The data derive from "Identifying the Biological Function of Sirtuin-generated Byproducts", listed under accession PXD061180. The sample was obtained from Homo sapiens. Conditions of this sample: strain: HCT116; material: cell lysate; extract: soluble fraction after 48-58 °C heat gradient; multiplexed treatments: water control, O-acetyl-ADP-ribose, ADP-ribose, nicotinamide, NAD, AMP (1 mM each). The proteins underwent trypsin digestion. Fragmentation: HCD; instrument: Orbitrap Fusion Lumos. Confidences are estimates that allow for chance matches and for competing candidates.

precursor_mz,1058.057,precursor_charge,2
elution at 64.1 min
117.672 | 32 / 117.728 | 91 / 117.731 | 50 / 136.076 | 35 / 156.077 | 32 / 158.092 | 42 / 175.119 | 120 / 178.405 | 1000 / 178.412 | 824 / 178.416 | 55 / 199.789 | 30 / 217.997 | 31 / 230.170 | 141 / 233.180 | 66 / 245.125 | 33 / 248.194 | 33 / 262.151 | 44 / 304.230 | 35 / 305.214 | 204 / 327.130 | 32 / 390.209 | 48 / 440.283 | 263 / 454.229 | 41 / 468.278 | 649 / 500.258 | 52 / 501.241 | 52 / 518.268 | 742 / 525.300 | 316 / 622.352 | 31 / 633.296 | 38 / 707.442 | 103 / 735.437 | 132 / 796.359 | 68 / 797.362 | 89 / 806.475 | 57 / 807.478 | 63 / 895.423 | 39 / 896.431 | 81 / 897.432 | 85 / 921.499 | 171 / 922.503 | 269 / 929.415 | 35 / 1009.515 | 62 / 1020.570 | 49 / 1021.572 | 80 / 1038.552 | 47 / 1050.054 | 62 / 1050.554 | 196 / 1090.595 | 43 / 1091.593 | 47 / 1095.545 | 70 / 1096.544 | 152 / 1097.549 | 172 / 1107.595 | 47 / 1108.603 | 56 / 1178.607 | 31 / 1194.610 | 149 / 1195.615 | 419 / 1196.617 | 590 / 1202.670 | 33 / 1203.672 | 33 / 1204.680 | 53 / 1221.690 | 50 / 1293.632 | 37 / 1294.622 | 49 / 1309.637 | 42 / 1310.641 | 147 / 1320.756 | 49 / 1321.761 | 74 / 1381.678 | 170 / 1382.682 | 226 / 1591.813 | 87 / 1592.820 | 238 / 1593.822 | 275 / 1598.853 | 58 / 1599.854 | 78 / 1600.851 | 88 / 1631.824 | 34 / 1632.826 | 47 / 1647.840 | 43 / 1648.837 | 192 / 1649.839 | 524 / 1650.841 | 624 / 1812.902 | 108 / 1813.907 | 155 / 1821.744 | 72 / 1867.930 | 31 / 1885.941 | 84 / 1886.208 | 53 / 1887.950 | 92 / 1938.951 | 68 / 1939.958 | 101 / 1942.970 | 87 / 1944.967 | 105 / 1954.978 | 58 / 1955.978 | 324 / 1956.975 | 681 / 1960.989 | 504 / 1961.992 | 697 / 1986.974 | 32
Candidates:
1) [TMTpro]-YGPIADVSIVYDQQSR: firm
Molecular formula: C88[13C]7H148N22[15N]2O30; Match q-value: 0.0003; Protein: Transformer-2 protein homolog beta (TRA2B, P62995); Protein positions: 141-156; Organism: Homo sapiens; Observed mass: 2114.099 Da; Order not fixed by the main ion series: none
Peaks accounted for: imm(Y) (136.076), y1-NH3 (158.092), y1 (175.119), y2-NH3 (245.125), y2 (262.151), tag ion (305.214), y3 (390.209), a1 (440.283), b1 (468.278), y4-H2O (500.258), y4-NH3 (501.241), y4 (518.268), b2 (525.300), b3 (622.352), y5 (633.296), a4 (707.442), b4 (735.437), y6 (796.359), b5 (806.475), y7 (895.423), b6 (921.499), b7 (1020.570), y9 (1095.545), b8 (1107.595), b8 M+1 (1108.603), y10 (1194.610), b9-H2O (1202.670), b9-H2O M+1 (1203.672), y11 (1309.637), y15 (1647.840)